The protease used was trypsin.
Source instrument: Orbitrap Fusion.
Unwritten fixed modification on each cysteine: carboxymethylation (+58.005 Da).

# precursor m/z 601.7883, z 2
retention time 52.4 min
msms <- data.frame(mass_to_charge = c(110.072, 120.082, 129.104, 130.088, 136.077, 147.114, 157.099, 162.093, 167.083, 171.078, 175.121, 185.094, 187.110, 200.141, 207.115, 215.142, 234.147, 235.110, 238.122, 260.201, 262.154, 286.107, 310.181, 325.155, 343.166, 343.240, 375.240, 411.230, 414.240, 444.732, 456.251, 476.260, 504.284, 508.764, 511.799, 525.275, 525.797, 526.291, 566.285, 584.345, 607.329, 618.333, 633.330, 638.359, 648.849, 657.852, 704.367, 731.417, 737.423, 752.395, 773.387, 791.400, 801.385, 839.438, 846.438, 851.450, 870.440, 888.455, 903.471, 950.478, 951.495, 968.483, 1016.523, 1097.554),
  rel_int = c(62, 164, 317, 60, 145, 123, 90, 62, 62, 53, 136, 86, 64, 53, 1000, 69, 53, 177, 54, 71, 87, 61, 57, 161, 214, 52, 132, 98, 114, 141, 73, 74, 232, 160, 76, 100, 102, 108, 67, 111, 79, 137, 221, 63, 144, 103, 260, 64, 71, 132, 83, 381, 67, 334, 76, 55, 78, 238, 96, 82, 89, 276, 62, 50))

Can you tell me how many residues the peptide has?
The peptide is 10 residues long.

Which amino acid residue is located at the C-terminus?
K, lysine.

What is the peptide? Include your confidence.
SFESNLNTYK
Est. probability: 99%

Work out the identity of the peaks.
120.082: imm. F, 129.104: y1-H2O, 130.088: y1-NH3, 136.077: imm. Y, 147.114: y1, 207.115: a2, 235.110: b2, 310.181: y2, 411.230: y3, 525.275: y4, 638.359: y5, 839.438: y7, 950.478: y8-H2O, 968.483: y8

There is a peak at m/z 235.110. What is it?
m/z 235.110: b2, the first 2 residues (SF), charge 1+.

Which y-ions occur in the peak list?
y1, y2, y3, y4, y5, y7 and y8.